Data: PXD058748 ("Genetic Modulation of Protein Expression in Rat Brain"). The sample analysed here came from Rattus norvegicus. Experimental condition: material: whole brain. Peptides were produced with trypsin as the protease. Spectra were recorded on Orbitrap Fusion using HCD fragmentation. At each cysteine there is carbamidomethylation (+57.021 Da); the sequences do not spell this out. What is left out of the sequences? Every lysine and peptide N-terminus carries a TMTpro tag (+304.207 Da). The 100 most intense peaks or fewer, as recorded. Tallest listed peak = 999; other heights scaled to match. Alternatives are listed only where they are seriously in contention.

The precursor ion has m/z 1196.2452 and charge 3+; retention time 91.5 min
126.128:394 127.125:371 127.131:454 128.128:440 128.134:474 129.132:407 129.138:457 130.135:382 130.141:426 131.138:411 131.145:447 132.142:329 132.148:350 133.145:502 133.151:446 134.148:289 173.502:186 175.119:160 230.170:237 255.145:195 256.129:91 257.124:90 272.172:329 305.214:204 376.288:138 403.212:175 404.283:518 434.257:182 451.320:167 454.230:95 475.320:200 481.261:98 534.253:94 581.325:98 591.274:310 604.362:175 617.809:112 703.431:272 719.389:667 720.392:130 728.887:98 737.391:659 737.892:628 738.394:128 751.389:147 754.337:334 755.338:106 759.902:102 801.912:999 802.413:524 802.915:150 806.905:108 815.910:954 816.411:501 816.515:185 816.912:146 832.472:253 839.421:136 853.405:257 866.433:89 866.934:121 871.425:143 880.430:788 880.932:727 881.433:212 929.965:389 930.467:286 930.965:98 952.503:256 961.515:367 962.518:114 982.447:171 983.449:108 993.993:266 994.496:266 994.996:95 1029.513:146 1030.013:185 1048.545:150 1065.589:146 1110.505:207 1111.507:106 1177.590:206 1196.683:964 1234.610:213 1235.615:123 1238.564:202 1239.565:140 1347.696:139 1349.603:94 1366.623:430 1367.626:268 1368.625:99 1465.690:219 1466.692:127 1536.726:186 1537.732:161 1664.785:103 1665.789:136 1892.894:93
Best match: VAEDLESEGLM[Oxidation]AEEVQAVQQQEVYGMMPR
Confidence: high, 90%
Modifications: oxidation on M11 | Chemical formula: C145[13C]7H245N37[15N]2O54S3 | Calculated mass: 3585.6962 Da | Error: +4.9 ppm | Bonds covered: 25 of 28 | Precursor neutral mass: 3585.714 Da | Residues whose order the peaks leave open: M11-E13, E14-V15
Assigned peaks:
m/z 175.119: y1
m/z 272.172: y2
m/z 403.212: y3
m/z 534.253: y4
m/z 591.274: y5
m/z 754.337: y6
m/z 853.405: y7
m/z 982.447: y8
m/z 1110.505: y9
m/z 1238.564: y10
m/z 1366.623: y11
m/z 1465.690: y12
m/z 1536.726: y13
m/z 1664.785: y14
m/z 1892.894: y16
m/z 404.283: b1
m/z 475.320: b2
m/z 604.362: b3
m/z 719.389: b4
m/z 832.472: b5
m/z 961.515: b6
m/z 1048.545: b7
m/z 1177.590: b8
m/z 1234.610: b9
m/z 1347.696: b10
m/z 255.145: y2-NH3
m/z 1349.603: y11-NH3
m/z 376.288: a1
m/z 305.214: cleaved tag
m/z 126.128: reporter
m/z 127.125: reporter
m/z 127.131: reporter
m/z 128.128: reporter
m/z 128.134: reporter
m/z 129.132: reporter
m/z 129.138: reporter
m/z 130.135: reporter
m/z 130.141: reporter
m/z 131.138: reporter
m/z 131.145: reporter
m/z 132.142: reporter
m/z 132.148: reporter
m/z 133.145: reporter
m/z 133.151: reporter
m/z 134.148: reporter
m/z 720.392: b4 isotope
m/z 755.338: y6 isotope
m/z 962.518: b6 isotope
m/z 983.449: y8 isotope
m/z 1111.507: y9 isotope
m/z 1235.615: b9 isotope
m/z 1239.565: y10 isotope
m/z 1367.626: y11 isotope
m/z 1368.625: y11 2nd isotope
m/z 1466.692: y12 isotope
m/z 1537.732: y13 isotope
m/z 1665.789: y14 isotope